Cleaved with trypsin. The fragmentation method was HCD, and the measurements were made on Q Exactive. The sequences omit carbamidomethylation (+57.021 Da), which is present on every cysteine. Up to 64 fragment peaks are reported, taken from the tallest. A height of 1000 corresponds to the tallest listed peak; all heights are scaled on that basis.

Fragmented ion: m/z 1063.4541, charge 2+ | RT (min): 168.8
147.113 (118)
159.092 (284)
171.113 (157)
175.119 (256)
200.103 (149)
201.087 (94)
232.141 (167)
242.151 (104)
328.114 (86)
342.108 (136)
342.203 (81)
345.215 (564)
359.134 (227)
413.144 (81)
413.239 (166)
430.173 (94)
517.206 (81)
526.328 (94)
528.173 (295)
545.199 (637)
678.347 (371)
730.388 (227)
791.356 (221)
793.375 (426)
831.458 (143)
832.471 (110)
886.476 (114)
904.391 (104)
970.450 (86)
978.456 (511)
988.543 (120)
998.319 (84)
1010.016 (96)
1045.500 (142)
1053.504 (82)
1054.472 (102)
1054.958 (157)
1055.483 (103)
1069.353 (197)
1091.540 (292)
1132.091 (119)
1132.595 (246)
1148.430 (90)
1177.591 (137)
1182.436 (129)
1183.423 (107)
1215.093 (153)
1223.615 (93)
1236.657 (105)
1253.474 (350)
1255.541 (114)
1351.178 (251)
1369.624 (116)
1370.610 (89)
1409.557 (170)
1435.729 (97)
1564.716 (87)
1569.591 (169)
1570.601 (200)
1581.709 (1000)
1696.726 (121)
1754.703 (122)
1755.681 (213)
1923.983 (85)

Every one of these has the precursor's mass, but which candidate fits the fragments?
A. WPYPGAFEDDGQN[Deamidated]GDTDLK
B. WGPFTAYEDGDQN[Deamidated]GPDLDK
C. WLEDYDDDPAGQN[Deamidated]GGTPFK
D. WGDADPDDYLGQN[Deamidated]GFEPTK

D, that is, WGDADPDDYLGQN[Deamidated]GFEPTK. b and y ions matched to peaks: 1 for A, 1 for B, 1 for C and 13 for D.

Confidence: confident, 99%
Peak assignments:
- 147.113: y1
- 159.092: W immonium
- 171.113: internal-LG
- 328.114: internal-DPD
- 345.215: y3
- 359.134: b3
- 430.173: b4
- 517.206: a5
- 545.199: b5
- 678.347: y6
- 791.356: y14(2+)
- 793.375: y7
- 978.456: y9
- 1091.540: y10
- 1369.624: y12
- 1581.709: y14
- 1696.726: y15